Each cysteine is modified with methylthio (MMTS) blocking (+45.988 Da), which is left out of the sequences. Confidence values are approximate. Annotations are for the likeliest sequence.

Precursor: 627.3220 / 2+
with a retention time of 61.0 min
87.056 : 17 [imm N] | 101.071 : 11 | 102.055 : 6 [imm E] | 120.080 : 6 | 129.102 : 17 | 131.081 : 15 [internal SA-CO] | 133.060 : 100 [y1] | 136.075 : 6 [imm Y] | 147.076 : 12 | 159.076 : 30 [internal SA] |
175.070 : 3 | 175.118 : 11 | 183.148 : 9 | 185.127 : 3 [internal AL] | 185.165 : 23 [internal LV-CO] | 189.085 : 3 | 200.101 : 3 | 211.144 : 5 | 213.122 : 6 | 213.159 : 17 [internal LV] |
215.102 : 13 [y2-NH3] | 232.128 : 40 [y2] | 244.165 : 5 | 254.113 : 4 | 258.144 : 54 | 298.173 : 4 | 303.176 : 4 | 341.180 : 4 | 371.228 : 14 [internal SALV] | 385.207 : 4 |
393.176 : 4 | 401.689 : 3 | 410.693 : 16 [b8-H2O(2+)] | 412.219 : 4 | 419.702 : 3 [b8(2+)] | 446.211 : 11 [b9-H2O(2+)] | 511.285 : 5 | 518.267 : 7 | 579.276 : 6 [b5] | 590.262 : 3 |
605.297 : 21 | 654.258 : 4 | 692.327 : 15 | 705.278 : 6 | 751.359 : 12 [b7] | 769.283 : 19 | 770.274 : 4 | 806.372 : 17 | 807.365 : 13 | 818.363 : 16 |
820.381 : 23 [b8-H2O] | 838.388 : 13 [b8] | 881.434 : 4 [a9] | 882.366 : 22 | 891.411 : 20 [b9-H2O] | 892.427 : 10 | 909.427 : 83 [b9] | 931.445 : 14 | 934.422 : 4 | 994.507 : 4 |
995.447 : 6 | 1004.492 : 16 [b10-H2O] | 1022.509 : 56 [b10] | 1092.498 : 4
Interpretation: KYESATASALVN (firm, 99%)
Modifications: none
Monoisotopic mass: 1252.6299 Da
Protein match: Small ribosomal subunit protein uS15 (RPS13, P05756)
Order taken from the database: K1-A5, T6-A7

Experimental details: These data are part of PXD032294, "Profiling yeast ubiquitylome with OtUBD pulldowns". Sampled organism(s): Saccharomyces cerevisiae. Conditions of this sample: material: whole cell lysate, affinity pulldown eluate; medium: YPD; time: mid-exponential phase. Protease: trypsin. Data were collected on Q Exactive.